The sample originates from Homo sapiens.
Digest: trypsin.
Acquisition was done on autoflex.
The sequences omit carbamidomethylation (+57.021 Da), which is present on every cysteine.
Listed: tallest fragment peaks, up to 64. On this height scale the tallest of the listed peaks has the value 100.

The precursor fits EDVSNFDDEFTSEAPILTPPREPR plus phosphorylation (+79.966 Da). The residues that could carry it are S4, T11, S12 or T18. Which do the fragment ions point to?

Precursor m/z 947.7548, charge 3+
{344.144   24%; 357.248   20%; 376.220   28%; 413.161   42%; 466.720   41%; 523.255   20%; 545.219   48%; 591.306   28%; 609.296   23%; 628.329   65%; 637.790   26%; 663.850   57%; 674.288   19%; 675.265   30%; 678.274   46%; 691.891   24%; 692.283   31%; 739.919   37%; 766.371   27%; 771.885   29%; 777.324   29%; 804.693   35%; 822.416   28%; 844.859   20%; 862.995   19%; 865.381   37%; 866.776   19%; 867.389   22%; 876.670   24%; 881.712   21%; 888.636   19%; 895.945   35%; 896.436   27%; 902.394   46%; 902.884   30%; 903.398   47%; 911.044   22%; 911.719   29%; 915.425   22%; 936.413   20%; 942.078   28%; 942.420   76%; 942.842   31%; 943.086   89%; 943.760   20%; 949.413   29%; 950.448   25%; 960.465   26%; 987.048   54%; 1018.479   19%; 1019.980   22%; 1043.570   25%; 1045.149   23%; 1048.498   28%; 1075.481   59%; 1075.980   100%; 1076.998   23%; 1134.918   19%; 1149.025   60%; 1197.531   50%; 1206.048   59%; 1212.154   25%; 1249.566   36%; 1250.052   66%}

Compatible with y7 2+ at 466.720, y10 2+ at 628.329 and y11 2+ at 663.850: T18. Not compatible: S12. y7 2+ at 466.720, y10 2+ at 628.329 and y11 2+ at 663.850 will fit T18 but will not fit T11. Agreement with y10 2+ at 628.329, y19 2+ at 1149.025 and y20 2+ at 1206.048 is found for T18 but not for S4. The position is T18, as in EDVSNFDDEFTSEAPILT(ph)PPREPR.

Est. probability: 99%
Assignments:
- b3, 344.144
- b4-H2O, 413.161
- y7 2+, 466.720
- y8 2+, 523.255
- b5, 545.219
- y10 2+, 628.329
- y11 2+, 663.850
- b6-NH3, 675.265
- b6, 692.283
- y13 2+, 771.885
- y14 2+, 822.416
- y15 2+, 895.945
- parent-NH3 3+, 942.078
- parent-NH3 3+ iso1, 942.420
- y16 2+, 960.465
- y18 2+, 1075.481
- y18 2+ iso1, 1075.980
- y19 2+, 1149.025
- y20-NH3 2+, 1197.531
- y20 2+, 1206.048
- y21 2+, 1249.566